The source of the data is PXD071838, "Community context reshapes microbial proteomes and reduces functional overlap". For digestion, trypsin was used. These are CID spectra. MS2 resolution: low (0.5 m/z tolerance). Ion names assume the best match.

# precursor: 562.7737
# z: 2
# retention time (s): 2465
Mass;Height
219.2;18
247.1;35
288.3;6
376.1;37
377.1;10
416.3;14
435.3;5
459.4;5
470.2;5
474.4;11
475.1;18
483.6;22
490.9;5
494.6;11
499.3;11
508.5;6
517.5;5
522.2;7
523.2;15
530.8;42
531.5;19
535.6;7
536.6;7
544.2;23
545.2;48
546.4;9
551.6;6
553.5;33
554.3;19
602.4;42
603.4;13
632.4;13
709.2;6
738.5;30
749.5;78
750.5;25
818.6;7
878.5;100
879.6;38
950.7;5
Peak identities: 288.3 -> y2 +LR | 416.3 -> y3 +Q | 545.2 -> y4 +E | 602.4 -> y5 +G | 749.5 -> y6 +F | 878.5 -> y7 +E | 247.1 -> b2 +M[+15.9949]V | 376.1 -> b3 +E | 523.2 -> b4 +F | 709.2 -> b6 +GE | 950.7 -> b8 +QL | 219.2 -> a2 | 553.5 -> parent-H2O++ | 377.1 -> b3 M+1 | 546.4 -> y4 M+1 | 603.4 -> y5 M+1 | 750.5 -> y6 M+1 | 879.6 -> y7 M+1
Top hit: M[+15.9949]VEFGEQLR
Reliability: confident, 99%
Modified residues: oxidation on M1
Elemental formula: C48H77N13O16S
Theoretical neutral mass: 1123.5332 Da
Intensity explained: 65%
Backbone bonds with an ion: 7 of 8
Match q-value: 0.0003
Measured neutral mass: 1123.533 Da
Stretches of unproven order: M1-V2